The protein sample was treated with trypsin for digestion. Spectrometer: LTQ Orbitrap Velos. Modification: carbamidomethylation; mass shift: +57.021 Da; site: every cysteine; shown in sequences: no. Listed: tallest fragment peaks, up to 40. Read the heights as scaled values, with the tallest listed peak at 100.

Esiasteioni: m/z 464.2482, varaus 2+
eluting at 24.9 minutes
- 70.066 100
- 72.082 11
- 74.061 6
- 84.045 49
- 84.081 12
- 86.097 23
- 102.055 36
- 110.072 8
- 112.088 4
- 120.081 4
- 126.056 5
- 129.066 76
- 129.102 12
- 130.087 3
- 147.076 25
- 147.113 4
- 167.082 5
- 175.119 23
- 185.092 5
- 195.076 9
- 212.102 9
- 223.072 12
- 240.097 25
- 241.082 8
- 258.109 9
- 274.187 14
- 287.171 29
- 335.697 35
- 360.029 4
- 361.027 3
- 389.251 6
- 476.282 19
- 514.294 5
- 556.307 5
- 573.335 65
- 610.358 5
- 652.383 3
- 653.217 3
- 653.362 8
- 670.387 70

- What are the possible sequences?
  1. EQPPSLTR 0.99

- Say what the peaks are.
  175.119,y1
389.251,y3
476.282,y4
573.335,y5
287.171,y5++
670.387,y6
335.697,y6++
258.109,b2
556.307,y5-NH3
652.383,y6-H2O
653.362,y6-NH3
240.097,b2-H2O
241.082,b2-NH3
102.055,a1
167.082,PS-H2O internal
185.092,PS internal
70.066,P immonium
74.061,T immonium
84.045,E-H2O immonium
86.097,L/I immonium
112.088,R-NH3 immonium